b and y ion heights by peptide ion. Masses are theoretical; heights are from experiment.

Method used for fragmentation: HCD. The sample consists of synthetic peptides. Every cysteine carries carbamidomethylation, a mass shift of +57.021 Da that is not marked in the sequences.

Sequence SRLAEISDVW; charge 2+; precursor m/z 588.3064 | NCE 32
205.0972	320	y(1)
304.1656	40	y(2)
335.6978	10	b(6)^2+
428.2616	20	b(4)
557.3042	140	b(5)
670.3882	70	b(6)
757.4203	30	b(7)
872.4472	999	b(8)
971.5156	260	b(9)

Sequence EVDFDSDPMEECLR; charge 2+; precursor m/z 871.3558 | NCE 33
175.1190	90	y(1)
229.1183	50	b(2)
288.2030	30	y(2)
344.1452	80	b(3)
448.2337	90	y(3)
467.7097	60	y(7)^2+
491.2137	10	b(4)
577.2762	110	y(4)
606.2406	20	b(5)
706.3188	80	y(5)
837.3593	50	y(6)
934.4121	999	y(7)
1049.4391	110	y(8)
1136.4711	200	y(9)
1251.4980	200	y(10)
1398.5664	80	y(11)
1513.5934	110	y(12)

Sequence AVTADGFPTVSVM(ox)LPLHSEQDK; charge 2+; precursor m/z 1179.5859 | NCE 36
147.1128	20	y(1)
171.1128	260	b(2)
272.1605	180	b(3)
343.1976	40	b(4)
458.2245	40	b(5)
515.2460	70	b(6)
519.2409	70	y(4)
606.2729	280	y(5)
662.3144	60	b(7)
743.3318	519	y(6)
848.9324	60	y(15)^2+
856.4159	40	y(7)
953.4687	999	y(8)
1066.5527	210	y(9)
1213.5881	90	y(10)
1399.6886	140	y(12)
1498.7570	40	y(13)
1599.8047	50	y(14)
1696.8574	100	y(15)

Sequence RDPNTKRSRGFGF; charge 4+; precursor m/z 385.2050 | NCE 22
166.0863	36	y(1)
272.1353	470	b(2)
369.1881	24	b(3)
422.8949	999	y(11)^3+
458.2446	193	b(12)^3+
477.7670	24	y(8)^2+
528.2909	96	y(9)^2+
585.3123	84	y(10)^2+

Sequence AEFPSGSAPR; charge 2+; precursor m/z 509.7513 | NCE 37
175.1190	30	y(1)
201.0870	440	b(2)
272.1717	60	y(2)
336.1772	410	y(7)^2+
343.2088	30	y(3)
348.1554	10	b(3)
409.7114	30	y(8)^2+
430.2408	50	y(4)
487.2623	270	y(5)
574.2944	709	y(6)
671.3471	999	y(7)
818.4155	140	y(8)

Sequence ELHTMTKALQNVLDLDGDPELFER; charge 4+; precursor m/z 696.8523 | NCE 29
175.1190	70	y(1)
226.1186	10	y(3)^2+
304.1616	40	y(2)
380.1928	80	b(3)
395.7083	999	y(6)^2+
451.2299	190	y(3)
453.2218	30	y(7)^2+
456.2431	20	b(12)^3+
481.2405	20	b(4)
564.3140	310	y(4)
577.3054	20	b(10)^2+
612.2810	60	b(5)
627.3243	10	b(17)^3+
634.3268	120	b(11)^2+
683.8610	220	b(12)^2+
691.3601	30	y(18)^3+
693.3566	200	y(5)
713.3287	30	b(6)
740.4030	140	b(13)^2+
790.4094	839	y(6)
797.9165	430	b(14)^2+
841.4236	20	b(7)
854.4586	60	b(15)^2+
905.4363	40	y(7)
911.9720	40	b(16)^2+
912.4608	70	b(8)
940.4827	30	b(17)^2+
962.4578	90	y(8)
997.9962	140	b(18)^2+
1025.5448	40	b(9)
1077.4847	60	y(9)
1153.6034	30	b(10)
1190.5688	10	y(10)
1267.6464	10	b(11)
1366.7147	20	b(12)